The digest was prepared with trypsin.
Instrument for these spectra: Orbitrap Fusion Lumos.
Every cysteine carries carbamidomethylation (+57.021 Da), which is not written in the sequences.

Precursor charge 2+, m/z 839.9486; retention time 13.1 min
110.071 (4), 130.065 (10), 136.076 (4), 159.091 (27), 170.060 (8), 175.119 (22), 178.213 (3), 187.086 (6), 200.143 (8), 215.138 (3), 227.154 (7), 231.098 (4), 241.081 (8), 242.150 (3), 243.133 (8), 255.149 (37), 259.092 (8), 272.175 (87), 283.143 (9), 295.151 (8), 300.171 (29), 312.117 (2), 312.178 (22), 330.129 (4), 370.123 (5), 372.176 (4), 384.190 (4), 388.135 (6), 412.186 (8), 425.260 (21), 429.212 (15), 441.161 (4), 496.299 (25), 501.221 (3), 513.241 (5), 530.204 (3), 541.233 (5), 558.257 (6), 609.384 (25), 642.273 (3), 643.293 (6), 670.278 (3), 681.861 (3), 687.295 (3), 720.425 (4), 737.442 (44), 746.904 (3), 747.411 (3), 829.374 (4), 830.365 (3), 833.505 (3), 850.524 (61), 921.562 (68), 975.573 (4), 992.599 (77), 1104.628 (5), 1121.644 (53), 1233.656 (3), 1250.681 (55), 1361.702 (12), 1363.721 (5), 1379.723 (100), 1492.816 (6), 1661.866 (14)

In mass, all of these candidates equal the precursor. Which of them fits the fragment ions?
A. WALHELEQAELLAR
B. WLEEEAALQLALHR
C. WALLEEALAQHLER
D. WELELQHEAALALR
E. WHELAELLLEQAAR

B: WLEEEAALQLALHR.

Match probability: 99%
Fragment annotation:
110.071,Imm-H
159.091,Imm-W
175.119,y1
215.138,internal LE-CO
231.098,internal EE-CO
241.081,internal EE-H2O
242.150,internal LQ
243.133,internal LE
259.092,internal EE
272.175,a2
295.151,y2-NH3
300.171,b2
312.117,internal EEA-H2O
312.178,y2
330.129,internal EEA
370.123,internal EEE-H2O
372.176,internal LEE
388.135,internal EEE
425.260,y3
429.212,b3
496.299,y4
501.221,internal LEEE
558.257,b4
609.384,y5
681.861,y12-NH3++
687.295,b5
720.425,y6-NH3
737.442,y6
746.904,y13++
747.411,y13++ isotope
829.374,b7
833.505,y7-NH3
850.524,y7
921.562,y8
975.573,y9-NH3
992.599,y9
1104.628,y10-NH3
1121.644,y10
1233.656,y11-NH3
1250.681,y11
1361.702,y12-H2O
1379.723,y12
1492.816,y13